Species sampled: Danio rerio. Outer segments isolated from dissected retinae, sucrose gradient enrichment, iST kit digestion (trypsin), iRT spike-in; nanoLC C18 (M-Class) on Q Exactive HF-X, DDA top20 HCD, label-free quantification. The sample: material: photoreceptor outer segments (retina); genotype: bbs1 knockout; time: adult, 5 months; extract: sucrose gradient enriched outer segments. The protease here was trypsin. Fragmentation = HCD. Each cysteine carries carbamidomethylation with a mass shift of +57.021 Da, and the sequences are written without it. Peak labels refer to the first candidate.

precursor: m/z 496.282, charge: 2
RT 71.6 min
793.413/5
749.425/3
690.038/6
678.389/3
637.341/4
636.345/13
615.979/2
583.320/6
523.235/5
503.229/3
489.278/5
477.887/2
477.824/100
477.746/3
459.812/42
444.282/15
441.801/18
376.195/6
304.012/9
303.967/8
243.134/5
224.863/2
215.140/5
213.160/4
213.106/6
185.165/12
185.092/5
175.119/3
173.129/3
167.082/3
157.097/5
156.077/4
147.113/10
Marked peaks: 636.345 -> y5, 376.195 -> y3, 215.140 -> a2, 243.134 -> b2, 489.278 -> y4, 749.425 -> y6, 175.119 -> y1
Suggested sequence: ELIFLSNR
P(correct): 90%
Mods: none
Calculated mass: 990.5498 Da
Bond coverage: 5 of 7
Protein: Small ribosomal subunit protein mS29 (dap3, A5PLH1)
Protein positions: 383-390
Taxon: Danio rerio